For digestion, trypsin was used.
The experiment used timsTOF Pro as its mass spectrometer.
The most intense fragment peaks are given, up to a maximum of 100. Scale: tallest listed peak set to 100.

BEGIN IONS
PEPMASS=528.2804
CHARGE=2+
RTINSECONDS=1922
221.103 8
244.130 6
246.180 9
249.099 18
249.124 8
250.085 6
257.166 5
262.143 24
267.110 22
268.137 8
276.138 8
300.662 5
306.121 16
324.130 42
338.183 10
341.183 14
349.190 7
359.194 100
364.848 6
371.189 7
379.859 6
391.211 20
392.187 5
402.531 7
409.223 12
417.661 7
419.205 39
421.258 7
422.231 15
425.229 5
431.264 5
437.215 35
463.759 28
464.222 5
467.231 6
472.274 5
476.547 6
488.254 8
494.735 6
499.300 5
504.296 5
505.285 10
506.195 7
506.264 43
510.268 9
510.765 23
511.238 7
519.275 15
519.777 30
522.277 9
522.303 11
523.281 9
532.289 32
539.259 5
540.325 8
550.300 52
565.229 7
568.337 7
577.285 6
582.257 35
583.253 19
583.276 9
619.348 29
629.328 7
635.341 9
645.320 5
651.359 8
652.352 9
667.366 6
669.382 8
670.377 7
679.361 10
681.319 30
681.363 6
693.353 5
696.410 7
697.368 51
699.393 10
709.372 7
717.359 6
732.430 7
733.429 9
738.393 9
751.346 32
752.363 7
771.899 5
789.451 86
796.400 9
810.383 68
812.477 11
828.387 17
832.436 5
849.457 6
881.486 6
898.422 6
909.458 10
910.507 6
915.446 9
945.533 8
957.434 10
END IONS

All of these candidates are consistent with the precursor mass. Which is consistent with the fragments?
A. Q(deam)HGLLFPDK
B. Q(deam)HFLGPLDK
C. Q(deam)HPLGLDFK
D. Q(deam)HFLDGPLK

A; Q(deam)HGLLFPDK. Matched b and y ions stand at 14 for A, 6 for B, 5 for C and 4 for D.

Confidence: 0.99
Annotated peaks:
y2-H2O 244.130
b2-H2O 249.099
b2-NH3 250.085
y2 262.143
b2 267.110
b3-H2O 306.121
b3 324.130
y3-H2O 341.183
b6(2+) 349.190
y3 359.194
a4 409.223
b4-H2O 419.205
internal-HGLL 421.258
internal-GLLF 431.264
b4 437.215
y8(2+) 463.759
y4-H2O 488.254
y4 506.264
prec-H2O(2+) 519.275
a5 522.303
b5-H2O 532.289
b5 550.300
y5 619.348
b6-H2O 679.361
b6 697.368
y6 732.430
y7 789.451
b8 909.458